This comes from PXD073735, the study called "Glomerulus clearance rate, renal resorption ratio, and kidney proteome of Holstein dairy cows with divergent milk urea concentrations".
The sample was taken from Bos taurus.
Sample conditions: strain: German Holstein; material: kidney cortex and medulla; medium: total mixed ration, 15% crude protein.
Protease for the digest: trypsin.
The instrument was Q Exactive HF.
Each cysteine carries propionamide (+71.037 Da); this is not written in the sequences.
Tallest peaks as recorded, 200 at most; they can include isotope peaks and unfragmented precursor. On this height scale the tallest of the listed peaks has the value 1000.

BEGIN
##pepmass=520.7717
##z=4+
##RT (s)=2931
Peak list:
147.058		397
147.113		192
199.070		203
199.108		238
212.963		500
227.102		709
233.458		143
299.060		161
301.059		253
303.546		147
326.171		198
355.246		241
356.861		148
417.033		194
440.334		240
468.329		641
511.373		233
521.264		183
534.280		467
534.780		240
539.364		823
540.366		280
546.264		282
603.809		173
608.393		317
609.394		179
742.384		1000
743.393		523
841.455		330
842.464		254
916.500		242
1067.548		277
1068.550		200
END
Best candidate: RVVIACEGNPEVPVHFDK
Assignment confidence: highly likely, 90%
Competing matches: nothing close
Formula: C92H146N26O27S
Calculated mass: 2079.0571 Da
Precursor error: +0.3 ppm
Share of listed intensity explained: 69%
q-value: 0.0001
Source protein: Ribonuclease 4 (RNASE4, P15467)
Position in protein: 130-147
Observed mass: 2079.058 Da
Peaks accounted for: y1 = 147.113; PE-CO internal = 199.108; PE internal = 227.102; PEV internal = 326.171; b3 = 355.246; a4 = 440.334; b4 = 468.329; a5 = 511.373; y9^2 = 534.280; y9^2 13C = 534.780; b5 = 539.364; b5 13C = 540.366; y4 = 546.264; y6 = 742.384; y6 13C = 743.393; y7 = 841.455; y7 13C = 842.464; y9 = 1067.548; y9 13C = 1068.550